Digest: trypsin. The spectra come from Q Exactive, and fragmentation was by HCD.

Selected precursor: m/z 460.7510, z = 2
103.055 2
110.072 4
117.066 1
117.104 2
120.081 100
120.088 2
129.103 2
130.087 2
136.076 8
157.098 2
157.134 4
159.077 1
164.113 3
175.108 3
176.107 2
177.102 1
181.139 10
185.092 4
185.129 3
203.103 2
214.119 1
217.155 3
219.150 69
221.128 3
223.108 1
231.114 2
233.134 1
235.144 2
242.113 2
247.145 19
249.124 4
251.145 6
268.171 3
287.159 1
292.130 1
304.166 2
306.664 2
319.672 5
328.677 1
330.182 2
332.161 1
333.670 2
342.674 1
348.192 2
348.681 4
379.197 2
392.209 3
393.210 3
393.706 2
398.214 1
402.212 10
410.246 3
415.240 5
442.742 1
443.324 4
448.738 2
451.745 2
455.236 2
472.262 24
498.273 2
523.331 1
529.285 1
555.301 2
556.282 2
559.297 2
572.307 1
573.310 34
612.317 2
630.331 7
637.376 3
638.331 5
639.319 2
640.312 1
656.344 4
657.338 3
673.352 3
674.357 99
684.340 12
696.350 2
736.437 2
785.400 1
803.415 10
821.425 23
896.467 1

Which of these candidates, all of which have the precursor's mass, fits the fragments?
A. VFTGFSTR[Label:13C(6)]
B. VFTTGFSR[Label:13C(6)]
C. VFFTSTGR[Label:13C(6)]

(B)
The b and y ions that match come to 8 for A, 10 for B and 4 for C.

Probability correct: 99%
Matched peaks: F immonium at 120.081; y6 at 674.357; a2 at 219.150; y5 at 573.310; y4 at 472.262; y7 at 821.425; b2 at 247.145; y1 at 181.139; y7-H2O^2+ at 402.212; y7-H2O at 803.415; y2-NH3 at 251.145; y3 at 415.240; y6-H2O at 656.344; int. FT at 249.124; int. TT-H2O at 185.092; y1-NH3 at 164.113; int. FT-CO at 221.128; y2 at 268.171; int. TT-CO at 175.108; y4-NH3 at 455.236; int. TT at 203.103; y5-H2O at 555.301; int. FT-H2O at 231.114; y5-NH3 at 556.282; prec-H2O^2+ at 451.745; b3 at 348.192; b3-H2O at 330.182; y6-H2O^2+ at 328.677; y3-NH3 at 398.214; y5^2+ at 287.159; int. GFS at 292.130; int. TG at 159.077